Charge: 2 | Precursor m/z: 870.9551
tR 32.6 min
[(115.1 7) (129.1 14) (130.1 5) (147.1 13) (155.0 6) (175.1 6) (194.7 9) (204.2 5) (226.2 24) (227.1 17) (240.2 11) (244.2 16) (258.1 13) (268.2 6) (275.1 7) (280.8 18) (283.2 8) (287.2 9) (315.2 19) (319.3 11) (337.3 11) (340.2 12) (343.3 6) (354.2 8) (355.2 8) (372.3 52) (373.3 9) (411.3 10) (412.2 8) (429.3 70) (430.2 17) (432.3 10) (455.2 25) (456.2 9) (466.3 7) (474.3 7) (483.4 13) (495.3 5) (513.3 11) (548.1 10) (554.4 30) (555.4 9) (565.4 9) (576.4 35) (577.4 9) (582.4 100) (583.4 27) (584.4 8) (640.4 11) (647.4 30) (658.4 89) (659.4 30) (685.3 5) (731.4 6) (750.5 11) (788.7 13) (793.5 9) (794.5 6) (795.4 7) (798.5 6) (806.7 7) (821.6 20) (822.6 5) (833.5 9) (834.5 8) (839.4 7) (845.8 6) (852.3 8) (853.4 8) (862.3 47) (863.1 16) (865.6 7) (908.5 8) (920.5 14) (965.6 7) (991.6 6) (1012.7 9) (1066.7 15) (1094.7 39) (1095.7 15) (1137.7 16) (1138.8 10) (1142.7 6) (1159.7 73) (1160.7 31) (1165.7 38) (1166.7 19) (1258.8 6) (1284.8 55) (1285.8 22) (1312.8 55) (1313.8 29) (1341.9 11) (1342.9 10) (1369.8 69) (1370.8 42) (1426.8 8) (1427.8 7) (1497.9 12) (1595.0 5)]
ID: SRAPAVPAASGEAFGPQK (99%)
Modified residues: none
Molecular formula: C76H121N23O24
Monoisotopic mass: 1739.8955 Da
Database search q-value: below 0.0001
Protein match: Apicomplexan specific, related protein (TGME49_223790, S8G5H2)
Protein positions: 828-845
Observed mass: 1739.896 Da
Fragment assignments: y1-H2O 129.1, y1 147.1, b2-H2O 226.2, b2 244.2, y2-NH3 258.1, y2 275.1, a3 287.2, b3 315.2, y3-NH3 355.2, y3 372.3, y3 M+1 373.3, y4-H2O or b9²⁺ 411.3, y4 429.3, y4 M+1 430.2, b5-NH3 466.3, b5 483.4, b12²⁺ 548.1, a6 554.4, b6-NH3 565.4, y5 576.4, y5 M+1 577.4, b6 582.4, b6 M+1 583.4, y6 647.4, b8 750.5, b9 821.6, b9 M+1 822.6, y8 833.5, precursor-H2O²⁺ 862.3, b10 908.5, y9 920.5, b11 965.6, y10 991.6, b12 1094.7, b12 M+1 1095.7, a13 1137.7, y12-NH3 1142.7, y12 1159.7, y12 M+1 1160.7, b13 1165.7, b13 M+1 1166.7, y13 1258.8, b14 1312.8, b14 M+1 1313.8, b15 1369.8, b15 M+1 1370.8, y15 1426.8, y15 M+1 1427.8, y16 1497.9, b17 1595.0

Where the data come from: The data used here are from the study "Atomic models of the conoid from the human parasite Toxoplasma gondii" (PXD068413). The sample was sourced from Toxoplasma gondii. The proteins underwent trypsin digestion. Instrument of acquisition: Orbitrap Eclipse. Fragment m/z values are accurate only to about 0.5.